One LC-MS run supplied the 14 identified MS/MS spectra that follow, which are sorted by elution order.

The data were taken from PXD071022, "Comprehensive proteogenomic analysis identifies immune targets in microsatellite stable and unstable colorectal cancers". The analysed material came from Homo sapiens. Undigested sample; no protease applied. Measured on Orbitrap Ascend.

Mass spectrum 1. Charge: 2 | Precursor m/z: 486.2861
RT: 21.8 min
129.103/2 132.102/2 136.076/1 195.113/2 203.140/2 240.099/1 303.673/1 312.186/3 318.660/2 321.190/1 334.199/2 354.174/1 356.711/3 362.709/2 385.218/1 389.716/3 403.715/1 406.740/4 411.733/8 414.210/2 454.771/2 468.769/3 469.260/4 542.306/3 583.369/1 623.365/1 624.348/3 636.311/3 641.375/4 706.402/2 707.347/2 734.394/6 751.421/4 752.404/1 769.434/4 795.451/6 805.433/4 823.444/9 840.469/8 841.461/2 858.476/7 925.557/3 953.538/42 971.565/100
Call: QERKVQAL - 99%
Bonds covered: 5 of 7
Explained peaks: [(132.102, "y1"), (203.140, "y2"), (240.099, "b2-18"), (312.186, "b5-18^2"), (321.190, "b5^2"), (385.218, "b6^2"), (411.733, "b7-18^2"), (414.210, "b3"), (542.306, "b4"), (623.365, "b5-18"), (624.348, "b5-17"), (641.375, "b5"), (751.421, "b6-18"), (752.404, "b6-17"), (769.434, "b6"), (823.444, "b7-17"), (840.469, "b7"), (971.565, "precursor")]

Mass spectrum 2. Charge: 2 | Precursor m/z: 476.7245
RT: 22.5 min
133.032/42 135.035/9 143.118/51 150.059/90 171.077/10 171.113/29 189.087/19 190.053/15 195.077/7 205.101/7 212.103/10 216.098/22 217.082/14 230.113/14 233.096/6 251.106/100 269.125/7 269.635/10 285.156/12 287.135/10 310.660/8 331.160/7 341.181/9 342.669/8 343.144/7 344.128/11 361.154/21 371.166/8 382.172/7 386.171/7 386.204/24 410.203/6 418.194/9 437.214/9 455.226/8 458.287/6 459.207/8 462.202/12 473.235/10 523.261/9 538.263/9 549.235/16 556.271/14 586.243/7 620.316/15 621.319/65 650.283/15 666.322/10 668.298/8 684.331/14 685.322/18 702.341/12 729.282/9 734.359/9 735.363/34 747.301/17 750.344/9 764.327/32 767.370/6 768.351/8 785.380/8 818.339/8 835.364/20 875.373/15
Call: VANTSTQTM - 99%
Bonds covered: 6 of 8
Explained peaks: [(143.118, "a2"), (150.059, "y1"), (171.077, "int. TS-18"), (171.113, "b2"), (189.087, "int. TS"), (212.103, "int. TQ-18"), (216.098, "int. NT"), (230.113, "int. TQ"), (233.096, "y2-18"), (251.106, "y2"), (269.125, "int. ANT-18"), (285.156, "b3"), (287.135, "int. ANT"), (331.160, "int. TQT"), (361.154, "y3-18"), (386.204, "b4"), (418.194, "int. TSTQ"), (455.226, "b5-18"), (462.202, "y4-18"), (473.235, "b5"), (549.235, "y5-18"), (556.271, "b6-18"), (650.283, "y6-18"), (668.298, "y6"), (684.331, "b7-18"), (685.322, "b7-17"), (702.341, "b7"), (764.327, "y7-18"), (785.380, "b8-18"), (835.364, "y8-18")]

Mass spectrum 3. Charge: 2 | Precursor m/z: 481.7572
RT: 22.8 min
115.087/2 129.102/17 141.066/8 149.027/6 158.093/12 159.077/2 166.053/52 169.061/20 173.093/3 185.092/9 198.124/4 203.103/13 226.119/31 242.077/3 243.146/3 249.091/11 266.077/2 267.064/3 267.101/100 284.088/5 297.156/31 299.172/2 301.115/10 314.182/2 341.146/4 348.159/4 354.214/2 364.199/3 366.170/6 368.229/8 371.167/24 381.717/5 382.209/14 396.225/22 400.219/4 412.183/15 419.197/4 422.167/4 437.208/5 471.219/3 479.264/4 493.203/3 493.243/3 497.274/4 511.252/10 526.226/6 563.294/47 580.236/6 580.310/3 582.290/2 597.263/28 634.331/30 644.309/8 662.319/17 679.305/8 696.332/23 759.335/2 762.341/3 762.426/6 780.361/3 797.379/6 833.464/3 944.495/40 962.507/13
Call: EAKAPSRGF - 90%
Bonds covered: 5 of 8
Explained peaks: [(173.093, "a2"), (381.717, "y7^2"), (382.209, "b4-18"), (400.219, "b4"), (479.264, "b5-18"), (497.274, "b5"), (563.294, "y5"), (634.331, "y6"), (762.426, "y7"), (833.464, "y8"), (962.507, "precursor")]
Further peaks fit a co-eluting peptide: NADPQAVTM[Oxidation]/2 at m/z 481.72, with y1 166.053, y2 267.101, b3 301.115, y3 366.170, y4 437.208, b5 526.226, b6 597.263, y6 662.319, b7 696.332, b8 797.379

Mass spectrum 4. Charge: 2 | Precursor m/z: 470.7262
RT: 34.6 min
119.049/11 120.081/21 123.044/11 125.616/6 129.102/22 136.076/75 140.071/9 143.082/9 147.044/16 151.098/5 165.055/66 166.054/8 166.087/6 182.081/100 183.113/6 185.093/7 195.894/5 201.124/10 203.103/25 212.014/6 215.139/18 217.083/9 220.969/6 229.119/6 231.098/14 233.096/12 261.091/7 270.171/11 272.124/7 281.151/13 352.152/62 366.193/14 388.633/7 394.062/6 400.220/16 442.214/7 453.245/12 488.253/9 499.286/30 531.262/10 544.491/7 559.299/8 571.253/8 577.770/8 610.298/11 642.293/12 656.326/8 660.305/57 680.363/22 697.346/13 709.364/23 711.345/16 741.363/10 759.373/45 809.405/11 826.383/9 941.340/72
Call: MEKAAEVY - 99%
Bonds covered: 5 of 7
Explained peaks: [(136.076, "immonium Y"), (182.081, "y1"), (233.096, "a2"), (261.091, "b2"), (272.124, "int. AAE"), (281.151, "y2"), (400.220, "int. EKAA"), (442.214, "b4-18"), (531.262, "b5"), (642.293, "b6-18"), (660.305, "b6"), (680.363, "y6"), (741.363, "b7-18"), (759.373, "b7"), (809.405, "y7")]

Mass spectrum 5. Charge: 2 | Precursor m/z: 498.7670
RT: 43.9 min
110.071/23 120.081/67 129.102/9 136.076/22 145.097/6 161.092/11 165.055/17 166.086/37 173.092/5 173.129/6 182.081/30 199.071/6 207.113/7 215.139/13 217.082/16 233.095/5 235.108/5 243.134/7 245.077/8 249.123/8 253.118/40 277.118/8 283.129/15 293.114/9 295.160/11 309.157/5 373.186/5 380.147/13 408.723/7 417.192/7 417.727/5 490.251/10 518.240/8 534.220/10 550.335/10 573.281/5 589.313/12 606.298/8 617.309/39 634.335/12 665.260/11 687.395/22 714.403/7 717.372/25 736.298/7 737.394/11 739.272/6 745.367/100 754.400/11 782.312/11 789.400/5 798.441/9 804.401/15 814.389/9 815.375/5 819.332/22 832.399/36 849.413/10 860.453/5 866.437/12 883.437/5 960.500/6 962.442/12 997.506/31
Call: LEKEITTY - 90%
Bonds covered: 4 of 7
Explained peaks: [(136.076, "immonium Y"), (182.081, "y1"), (215.139, "a2"), (243.134, "b2"), (283.129, "y2"), (490.251, "precursor-17^2"), (714.403, "b6"), (754.400, "y6"), (883.437, "y7")]
Further peaks fit a co-eluting peptide: MERTVQSF/2 at m/z 499.24, with y1 166.086, y2 253.118, b3 417.192, b4 518.240, b5 617.309, y6 737.394, b6 745.367, b7 832.399, y7 866.437

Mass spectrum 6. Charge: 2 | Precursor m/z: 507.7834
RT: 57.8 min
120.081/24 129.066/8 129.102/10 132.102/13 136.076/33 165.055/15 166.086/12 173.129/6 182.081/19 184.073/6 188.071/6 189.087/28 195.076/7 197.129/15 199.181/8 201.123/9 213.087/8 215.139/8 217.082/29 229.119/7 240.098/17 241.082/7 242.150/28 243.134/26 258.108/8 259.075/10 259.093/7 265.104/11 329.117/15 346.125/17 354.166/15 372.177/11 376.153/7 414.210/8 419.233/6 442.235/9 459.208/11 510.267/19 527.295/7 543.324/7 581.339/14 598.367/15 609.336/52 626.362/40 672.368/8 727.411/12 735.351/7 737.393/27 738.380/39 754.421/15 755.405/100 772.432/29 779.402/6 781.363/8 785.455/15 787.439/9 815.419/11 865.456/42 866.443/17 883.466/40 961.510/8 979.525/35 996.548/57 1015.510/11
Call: QERLVEQL - 99%
Bonds covered: 6 of 7
Explained peaks: [(132.102, "y1"), (201.123, "int. VE-28"), (229.119, "int. VE"), (240.098, "b2-18"), (241.082, "b2-17"), (242.150, "y2-18"), (243.134, "y2-17"), (258.108, "b2"), (372.177, "y3-17"), (414.210, "b3"), (442.235, "b7^2"), (510.267, "b4-17"), (527.295, "b4"), (598.367, "a5"), (609.336, "b5-17"), (626.362, "b5"), (727.411, "a6"), (737.393, "b6-18"), (738.380, "b6-17"), (755.405, "b6"), (865.456, "b7-18"), (866.443, "b7-17"), (883.466, "b7")]

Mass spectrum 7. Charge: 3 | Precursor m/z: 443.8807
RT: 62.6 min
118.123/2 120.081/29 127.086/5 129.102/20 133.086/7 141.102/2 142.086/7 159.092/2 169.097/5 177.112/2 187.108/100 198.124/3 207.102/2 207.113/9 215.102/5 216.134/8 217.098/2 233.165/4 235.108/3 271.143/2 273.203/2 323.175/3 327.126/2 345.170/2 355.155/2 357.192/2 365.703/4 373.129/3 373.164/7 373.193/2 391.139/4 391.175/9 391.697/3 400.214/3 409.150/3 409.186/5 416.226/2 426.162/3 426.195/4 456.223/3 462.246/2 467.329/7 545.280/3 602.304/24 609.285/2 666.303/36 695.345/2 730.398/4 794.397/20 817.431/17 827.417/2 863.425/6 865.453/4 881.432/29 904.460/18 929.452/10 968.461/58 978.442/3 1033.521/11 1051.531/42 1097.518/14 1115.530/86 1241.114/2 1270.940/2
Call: DVFSSKGM[Oxidation]TRW - 99%
Bonds covered: 7 of 10
Explained peaks: [(120.081, "immonium F"), (159.092, "immonium W"), (187.108, "a2"), (198.124, "int. SK-18"), (207.113, "int. FS-28"), (215.102, "b2"), (216.134, "int. SK"), (217.098, "int. FS-18"), (235.108, "int. FS"), (462.246, "y3"), (545.280, "y4-64"), (602.304, "y5-64"), (609.285, "y4"), (666.303, "y5"), (730.398, "y6-64"), (794.397, "y6"), (817.431, "y7-64"), (863.425, "y7-18"), (881.432, "y7"), (904.460, "y8-64"), (968.461, "y8"), (1051.531, "y9-64"), (1097.518, "y9-18"), (1115.530, "y9")]

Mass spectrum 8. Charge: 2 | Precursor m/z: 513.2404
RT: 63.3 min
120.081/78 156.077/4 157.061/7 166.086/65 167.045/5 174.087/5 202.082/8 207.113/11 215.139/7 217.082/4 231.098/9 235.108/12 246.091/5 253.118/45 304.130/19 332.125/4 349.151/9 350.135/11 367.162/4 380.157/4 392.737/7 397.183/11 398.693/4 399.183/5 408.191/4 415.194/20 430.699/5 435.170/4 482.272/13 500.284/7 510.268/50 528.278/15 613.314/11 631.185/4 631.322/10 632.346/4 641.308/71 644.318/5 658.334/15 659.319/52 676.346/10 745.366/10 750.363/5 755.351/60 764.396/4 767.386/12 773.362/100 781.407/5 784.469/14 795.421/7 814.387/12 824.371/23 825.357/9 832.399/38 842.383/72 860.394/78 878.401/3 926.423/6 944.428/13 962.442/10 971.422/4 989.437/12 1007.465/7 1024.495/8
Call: EERIMNSF - 99%
Bonds covered: 6 of 7
Explained peaks: [(120.081, "immonium F"), (166.086, "y1"), (174.087, "int. NS-28"), (202.082, "int. NS"), (231.098, "a2"), (235.108, "y2-18"), (246.091, "int. MN"), (253.118, "y2"), (349.151, "y3-18"), (350.135, "y3-17"), (367.162, "y3"), (397.183, "b3-18"), (415.194, "b3"), (430.699, "b7^2"), (500.284, "a4"), (510.268, "b4-18"), (528.278, "b4"), (631.322, "a5"), (641.308, "b5-18"), (659.319, "b5"), (745.366, "a6"), (750.363, "y6-17"), (755.351, "b6-18"), (767.386, "y6"), (773.362, "b6"), (832.399, "a7"), (842.383, "b7-18"), (860.394, "b7")]

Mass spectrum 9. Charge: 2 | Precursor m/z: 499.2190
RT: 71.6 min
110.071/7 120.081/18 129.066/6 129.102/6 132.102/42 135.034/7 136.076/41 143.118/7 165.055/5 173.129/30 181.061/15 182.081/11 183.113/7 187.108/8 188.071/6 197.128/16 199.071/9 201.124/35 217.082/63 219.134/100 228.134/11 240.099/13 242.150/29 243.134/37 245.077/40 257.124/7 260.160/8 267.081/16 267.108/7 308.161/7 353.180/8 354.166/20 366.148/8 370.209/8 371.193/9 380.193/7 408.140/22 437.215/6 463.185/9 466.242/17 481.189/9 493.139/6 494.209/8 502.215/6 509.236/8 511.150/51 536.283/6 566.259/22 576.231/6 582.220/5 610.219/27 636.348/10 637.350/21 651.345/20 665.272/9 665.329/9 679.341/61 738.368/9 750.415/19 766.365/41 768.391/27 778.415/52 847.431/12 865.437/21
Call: DEYCVQQL - 99%
Bonds covered: 6 of 7
Explained peaks: [(132.102, "y1"), (136.076, "immonium Y"), (217.082, "a2"), (242.150, "y2-18"), (243.134, "y2-17"), (245.077, "b2"), (260.160, "y2"), (366.148, "int. YCV"), (370.209, "y3-18"), (371.193, "y3-17"), (408.140, "b3"), (493.139, "b4-18"), (494.209, "int. YCVQ"), (511.150, "b4"), (582.220, "a5"), (610.219, "b5")]
Further peaks fit a co-eluting peptide: LEHEGLVSL/2 at m/z 498.77, with y2 219.134, b3 380.193, b4 509.236, b5 566.259, b6 679.341, b7 778.415, b8 865.437

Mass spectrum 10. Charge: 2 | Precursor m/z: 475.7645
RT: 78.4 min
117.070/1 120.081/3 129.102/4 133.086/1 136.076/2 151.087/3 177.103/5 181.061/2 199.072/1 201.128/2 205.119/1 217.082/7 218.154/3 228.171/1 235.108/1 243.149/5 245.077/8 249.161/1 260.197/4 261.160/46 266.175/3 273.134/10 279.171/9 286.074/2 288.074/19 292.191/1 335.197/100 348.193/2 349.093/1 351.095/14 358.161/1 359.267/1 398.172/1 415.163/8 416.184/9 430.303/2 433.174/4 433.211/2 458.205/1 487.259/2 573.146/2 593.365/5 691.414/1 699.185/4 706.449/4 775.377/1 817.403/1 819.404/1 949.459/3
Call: DELYAVKI - 90%
Bonds covered: 5 of 7
Explained peaks: [(136.076, "immonium Y"), (217.082, "a2"), (245.077, "b2"), (260.197, "y2"), (358.161, "b3"), (359.267, "y3"), (430.303, "y4"), (593.365, "y5"), (706.449, "y6")]

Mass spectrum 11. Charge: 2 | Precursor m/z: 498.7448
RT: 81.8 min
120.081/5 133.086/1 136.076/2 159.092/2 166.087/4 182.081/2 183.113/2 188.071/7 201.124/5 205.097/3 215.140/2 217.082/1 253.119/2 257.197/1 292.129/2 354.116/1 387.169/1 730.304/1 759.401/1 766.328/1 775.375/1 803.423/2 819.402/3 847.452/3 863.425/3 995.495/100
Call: DLKNAMASF - 90%
Bonds covered: 2 of 8
Explained peaks: [(120.081, "immonium F"), (166.087, "y1"), (201.124, "a2"), (253.119, "y2")]

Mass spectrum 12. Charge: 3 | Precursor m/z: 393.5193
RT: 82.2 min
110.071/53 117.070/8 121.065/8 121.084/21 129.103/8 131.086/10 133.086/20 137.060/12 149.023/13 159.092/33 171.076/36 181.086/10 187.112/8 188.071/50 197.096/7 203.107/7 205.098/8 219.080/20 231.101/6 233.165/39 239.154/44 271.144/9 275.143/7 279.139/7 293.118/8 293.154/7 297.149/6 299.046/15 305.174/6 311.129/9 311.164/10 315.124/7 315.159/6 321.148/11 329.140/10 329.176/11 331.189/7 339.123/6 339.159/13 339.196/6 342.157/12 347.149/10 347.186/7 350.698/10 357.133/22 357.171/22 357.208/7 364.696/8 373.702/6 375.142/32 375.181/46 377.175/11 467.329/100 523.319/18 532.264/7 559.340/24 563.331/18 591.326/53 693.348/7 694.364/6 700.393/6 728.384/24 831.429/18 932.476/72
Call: DMTRGYLHW - 99%
Bonds covered: 5 of 8
Explained peaks: [(110.071, "immonium H"), (159.092, "immonium W"), (205.098, "y1"), (219.080, "a2"), (342.157, "y2"), (532.264, "y8^2"), (831.429, "y6"), (932.476, "y7")]

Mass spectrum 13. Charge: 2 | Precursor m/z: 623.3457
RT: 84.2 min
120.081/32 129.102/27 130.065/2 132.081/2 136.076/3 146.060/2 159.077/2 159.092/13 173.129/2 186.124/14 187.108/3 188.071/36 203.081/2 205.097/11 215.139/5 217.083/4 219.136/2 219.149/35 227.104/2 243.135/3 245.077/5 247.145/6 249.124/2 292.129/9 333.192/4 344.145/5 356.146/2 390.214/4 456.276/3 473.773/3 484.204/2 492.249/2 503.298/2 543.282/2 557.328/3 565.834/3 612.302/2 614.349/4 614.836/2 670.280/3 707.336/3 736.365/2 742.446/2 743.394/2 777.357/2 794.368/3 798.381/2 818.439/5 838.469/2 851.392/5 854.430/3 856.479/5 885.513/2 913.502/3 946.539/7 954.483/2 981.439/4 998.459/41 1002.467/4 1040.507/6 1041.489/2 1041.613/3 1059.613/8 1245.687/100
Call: DAIKDTVLGKW - 99%
Bonds covered: 9 of 10
Explained peaks: [(159.077, "a2"), (159.092, "immonium W"), (205.097, "y1"), (333.192, "y2"), (390.214, "y3"), (473.773, "y8^2"), (503.298, "y4"), (543.282, "b5"), (565.834, "y10^2"), (614.349, "precursor-18^2"), (614.836, "precursor-17^2"), (743.394, "b7"), (818.439, "y7"), (838.469, "b8-18"), (856.479, "b8"), (913.502, "b9"), (946.539, "y8"), (1059.613, "y9"), (1245.687, "precursor")]
Further peaks fit a co-eluting peptide: FVFDKTSQSW/2 at m/z 622.80, with b2 247.145, y2 292.129, y6 736.365, y7 851.392, y8 998.459, b9 1040.507

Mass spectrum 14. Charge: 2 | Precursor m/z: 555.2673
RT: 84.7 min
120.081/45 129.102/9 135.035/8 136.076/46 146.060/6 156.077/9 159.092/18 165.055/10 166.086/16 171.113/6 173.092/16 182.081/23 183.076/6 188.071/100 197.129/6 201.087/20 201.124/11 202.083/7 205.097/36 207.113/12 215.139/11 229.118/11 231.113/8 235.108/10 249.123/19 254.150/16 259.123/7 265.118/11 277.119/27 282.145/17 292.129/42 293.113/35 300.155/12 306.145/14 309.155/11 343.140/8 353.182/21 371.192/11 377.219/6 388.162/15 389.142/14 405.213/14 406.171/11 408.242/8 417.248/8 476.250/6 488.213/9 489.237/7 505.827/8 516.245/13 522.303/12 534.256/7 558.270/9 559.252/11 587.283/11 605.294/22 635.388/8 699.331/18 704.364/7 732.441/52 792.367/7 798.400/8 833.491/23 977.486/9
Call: EAVAYAVNSW - 99%
Bonds covered: 8 of 9
Explained peaks: [(136.076, "immonium Y"), (159.092, "immonium W"), (173.092, "a2"), (183.076, "b2-18"), (201.087, "b2"), (205.097, "y1"), (282.145, "b3-18"), (292.129, "y2"), (300.155, "b3"), (306.145, "int. AYA"), (353.182, "b4-18"), (371.192, "b4"), (388.162, "y3-18"), (389.142, "y3-17"), (405.213, "int. AVAY"), (406.171, "y3"), (488.213, "y4-17"), (516.245, "b5-18"), (534.256, "b5"), (558.270, "y5-18"), (559.252, "y5-17"), (587.283, "b6-18"), (605.294, "b6"), (704.364, "b7"), (792.367, "y7-18")]
Further peaks fit a co-eluting peptide: FETPILARY/2 at m/z 555.30, with y1 182.081, b2 277.119, y4 522.303, y5 635.388, y6 732.441, y7 833.491